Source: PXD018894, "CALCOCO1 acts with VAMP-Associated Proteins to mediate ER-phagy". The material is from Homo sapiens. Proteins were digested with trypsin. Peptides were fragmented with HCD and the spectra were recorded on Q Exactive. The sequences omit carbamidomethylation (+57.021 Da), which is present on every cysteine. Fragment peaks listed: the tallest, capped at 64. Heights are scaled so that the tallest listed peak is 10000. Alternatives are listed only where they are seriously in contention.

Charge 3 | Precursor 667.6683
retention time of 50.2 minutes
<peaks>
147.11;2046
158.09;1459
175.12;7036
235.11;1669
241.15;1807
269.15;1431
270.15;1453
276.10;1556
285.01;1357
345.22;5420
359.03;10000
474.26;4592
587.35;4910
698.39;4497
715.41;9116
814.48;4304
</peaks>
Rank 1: VTSIM(ox)QFGCFVQLEGLR (90%)
Mass error: -1.4 ppm
Bond coverage: 6 of 16
From protein: ATP-dependent RNA helicase DHX8 (DHX8, Q14562)
Species: Homo sapiens
Measured neutral mass: 1999.983 Da
Order taken from the database: V1-F10, G15-L16
Ion assignments:
ion	m/z
y1	175.12
y3	345.22
y4	474.26
y5	587.35
y6	715.41
y7	814.48
y1-NH3	158.09
y6-NH3	698.39
b3-H2O	270.15
int(M(ox)Q)	276.10